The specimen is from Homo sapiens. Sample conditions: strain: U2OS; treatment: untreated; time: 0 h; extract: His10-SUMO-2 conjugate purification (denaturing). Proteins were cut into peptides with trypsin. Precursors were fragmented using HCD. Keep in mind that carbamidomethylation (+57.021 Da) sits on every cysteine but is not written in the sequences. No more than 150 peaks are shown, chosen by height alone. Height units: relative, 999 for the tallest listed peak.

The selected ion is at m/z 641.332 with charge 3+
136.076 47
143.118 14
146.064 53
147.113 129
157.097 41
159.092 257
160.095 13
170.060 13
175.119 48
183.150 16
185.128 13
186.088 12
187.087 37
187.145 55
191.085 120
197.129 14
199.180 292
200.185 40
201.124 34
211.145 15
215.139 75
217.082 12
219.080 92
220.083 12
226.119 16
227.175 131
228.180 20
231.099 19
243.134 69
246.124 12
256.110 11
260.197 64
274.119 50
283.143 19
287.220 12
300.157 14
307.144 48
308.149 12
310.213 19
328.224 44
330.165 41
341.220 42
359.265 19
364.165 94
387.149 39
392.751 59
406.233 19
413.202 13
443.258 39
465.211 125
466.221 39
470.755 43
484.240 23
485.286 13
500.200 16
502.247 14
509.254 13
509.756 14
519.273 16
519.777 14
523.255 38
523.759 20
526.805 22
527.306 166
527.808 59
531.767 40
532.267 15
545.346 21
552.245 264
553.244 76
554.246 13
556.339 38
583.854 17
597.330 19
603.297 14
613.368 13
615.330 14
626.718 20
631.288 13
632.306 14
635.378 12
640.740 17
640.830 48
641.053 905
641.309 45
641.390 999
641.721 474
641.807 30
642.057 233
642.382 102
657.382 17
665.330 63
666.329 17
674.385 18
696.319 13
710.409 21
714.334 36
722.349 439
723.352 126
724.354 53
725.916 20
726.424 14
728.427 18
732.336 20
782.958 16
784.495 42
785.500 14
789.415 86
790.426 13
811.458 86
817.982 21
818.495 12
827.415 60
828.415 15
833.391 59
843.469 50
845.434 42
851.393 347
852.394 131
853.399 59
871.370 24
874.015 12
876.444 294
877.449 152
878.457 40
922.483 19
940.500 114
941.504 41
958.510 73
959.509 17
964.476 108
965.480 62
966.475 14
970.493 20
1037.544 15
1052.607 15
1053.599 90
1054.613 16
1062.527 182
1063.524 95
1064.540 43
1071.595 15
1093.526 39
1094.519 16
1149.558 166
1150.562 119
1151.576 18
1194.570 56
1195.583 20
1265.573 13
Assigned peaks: [(147.113, "y1"), (307.144, "y2"), (364.165, "y3"), (465.211, "y4"), (552.245, "y5"), (665.330, "y6"), (722.349, "y7"), (851.393, "y8"), (964.476, "y9"), (1093.526, "y10"), (1194.570, "y11"), (227.175, "b2"), (328.224, "b3"), (556.339, "b5"), (657.382, "b6"), (728.427, "b7"), (958.510, "b9"), (1071.595, "b10"), (732.336, "y14-H2O(2+)"), (310.213, "b3-H2O"), (710.409, "b7-H2O"), (811.458, "b8-H2O"), (940.500, "b9-H2O"), (199.180, "a2"), (187.145, "int IT-CO"), (197.129, "int IT-H2O"), (201.124, "int LS"), (215.139, "int IT"), (217.082, "int DT"), (231.099, "int TE"), (243.134, "int EI"), (300.157, "int IEG"), (330.165, "int TLD"), (200.185, "a2 isotope"), (228.180, "b2 isotope"), (308.149, "y2 isotope"), (553.244, "y5 isotope"), (554.246, "y5 2nd isotope"), (666.329, "y6 isotope"), (723.352, "y7 isotope"), (724.354, "y7 2nd isotope"), (852.394, "y8 isotope"), (853.399, "y8 2nd isotope"), (941.504, "b9-H2O isotope"), (959.509, "b9 isotope"), (965.480, "y9 isotope"), (966.475, "y9 2nd isotope"), (1195.583, "y11 isotope")]
Candidate: IITLDTATEIEGLSTGCK
Confidence: 99%
Chemical formula: C81H140N20O31S | Monoisotopic mass: 1920.9714 Da | Share of listed intensity explained: 35% | Backbone bonds with an ion: 15 of 17 | Protein match: Transcriptional regulator Kaiso (ZBTB33, Q86T24) | Organism: Homo sapiens | Residues the ladder does not order: L4-D5